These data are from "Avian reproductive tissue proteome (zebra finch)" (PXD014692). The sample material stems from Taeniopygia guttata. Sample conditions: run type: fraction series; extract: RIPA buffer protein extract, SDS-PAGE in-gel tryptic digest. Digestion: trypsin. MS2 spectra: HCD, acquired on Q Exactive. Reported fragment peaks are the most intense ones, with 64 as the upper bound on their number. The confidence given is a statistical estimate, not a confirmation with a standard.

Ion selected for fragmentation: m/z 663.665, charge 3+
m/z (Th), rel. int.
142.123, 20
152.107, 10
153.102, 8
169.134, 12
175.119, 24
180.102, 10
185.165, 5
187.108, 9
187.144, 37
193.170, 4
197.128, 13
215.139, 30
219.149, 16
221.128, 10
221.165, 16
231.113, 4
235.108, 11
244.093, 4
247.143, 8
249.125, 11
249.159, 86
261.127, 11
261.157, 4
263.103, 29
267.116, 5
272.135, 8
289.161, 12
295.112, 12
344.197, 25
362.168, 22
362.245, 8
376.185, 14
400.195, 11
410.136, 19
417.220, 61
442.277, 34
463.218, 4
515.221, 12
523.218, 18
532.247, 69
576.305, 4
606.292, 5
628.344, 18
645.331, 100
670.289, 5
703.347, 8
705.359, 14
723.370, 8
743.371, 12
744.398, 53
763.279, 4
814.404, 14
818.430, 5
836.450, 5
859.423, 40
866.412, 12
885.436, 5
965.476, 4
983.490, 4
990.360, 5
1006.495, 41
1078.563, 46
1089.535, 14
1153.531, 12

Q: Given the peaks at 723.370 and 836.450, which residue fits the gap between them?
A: A residue mass of 113.084, that of leucine or isoleucine (L/I), matches the observed gap of 113.080.

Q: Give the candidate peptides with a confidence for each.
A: LTFVDFLM(ox)FDVLDQNR
Certainty: firm

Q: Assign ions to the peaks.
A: 175.12 y1 +R, 289.16 y2 +N, 417.22 y3 +Q, 532.25 y4 +D, 645.33 y5 +L, 744.40 y6 +V, 859.42 y7 +D, 1006.50 y8 +F, 1153.53 y9 +M(ox), 215.14 b2 +LT, 576.31 b5 +FVD, 723.37 b6 +F, 836.45 b7 +L, 983.49 b8 +M(ox), 272.14 y2-17, 400.20 y3-17, 515.22 y4-17, 1089.54 y9-64, 197.13 b2-18, 344.20 b3-18, 705.36 b6-18, 965.48 b8-18, 187.14 a2, 219.15 internal FV-28, 221.13 internal TF-28, 231.11 internal TF-18, 235.11 internal DF-28, 244.09 internal DQ, 247.14 internal FV, 249.13 internal TF, 261.13 internal LM(ox), 261.16 internal FL, 263.10 internal DF, 267.12 internal M(ox)F-28, 295.11 internal M(ox)F, 362.17 internal FVD, 376.19 internal DFL, 410.14 internal M(ox)FD, 463.22 internal TFVD, 523.22 internal DFLM(ox)